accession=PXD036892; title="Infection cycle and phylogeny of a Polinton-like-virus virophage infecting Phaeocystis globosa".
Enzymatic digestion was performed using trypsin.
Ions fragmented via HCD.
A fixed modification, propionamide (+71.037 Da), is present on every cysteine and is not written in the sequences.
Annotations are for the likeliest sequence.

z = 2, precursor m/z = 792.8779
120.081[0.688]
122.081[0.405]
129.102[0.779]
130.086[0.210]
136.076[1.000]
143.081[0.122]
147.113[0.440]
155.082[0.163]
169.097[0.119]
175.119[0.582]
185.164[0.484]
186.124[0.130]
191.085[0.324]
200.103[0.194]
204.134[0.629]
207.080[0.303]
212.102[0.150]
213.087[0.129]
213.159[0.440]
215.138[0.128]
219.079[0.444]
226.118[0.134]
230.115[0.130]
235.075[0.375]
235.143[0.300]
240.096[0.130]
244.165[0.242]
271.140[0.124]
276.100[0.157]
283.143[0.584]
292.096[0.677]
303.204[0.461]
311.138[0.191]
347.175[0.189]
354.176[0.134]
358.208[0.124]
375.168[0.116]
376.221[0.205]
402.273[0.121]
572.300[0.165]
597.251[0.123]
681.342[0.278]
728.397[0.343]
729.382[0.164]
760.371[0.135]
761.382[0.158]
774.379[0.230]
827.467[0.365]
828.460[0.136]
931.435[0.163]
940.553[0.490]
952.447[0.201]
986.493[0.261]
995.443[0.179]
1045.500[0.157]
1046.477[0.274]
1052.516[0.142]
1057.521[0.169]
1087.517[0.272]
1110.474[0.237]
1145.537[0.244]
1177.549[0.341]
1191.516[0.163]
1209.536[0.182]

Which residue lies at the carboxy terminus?
The residue is arginine (R).

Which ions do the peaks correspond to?
- 175.119: y1 +R
- 597.251: y4 +M[Oxidation]M[Oxidation]Q
- 995.443: y8
- 1110.474: y9 +D
- 1209.536: y10 +V
- 213.159: b2 +VI
- 376.221: b3 +Y
- 761.382: b7
- 931.435: y8-CH4SO
- 1145.537: y10-CH4SO
- 1191.516: y10-H2O
- 358.208: b3-H2O
- 572.300: b5-H2O
- 185.164: a2
- 375.168: internal NLM[Oxidation]
- 136.076: immonium Y

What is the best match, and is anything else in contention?
1. VIYVDGNNLM[Oxidation]M[Oxidation]QR (confidence 99%)

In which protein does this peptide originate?
Uncharacterized protein (PANT1444_LOCUS11756, A0A7S0EQA1, Phaeocystis antarctica), residues 50 to 62.

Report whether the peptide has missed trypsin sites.
None present.

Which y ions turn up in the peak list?
y1, y4, y8, y9 and y10.

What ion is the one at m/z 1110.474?
What appears at m/z 1110.474 is y9, namely the last 9 residues (DGNNLMMQR), charge 1+.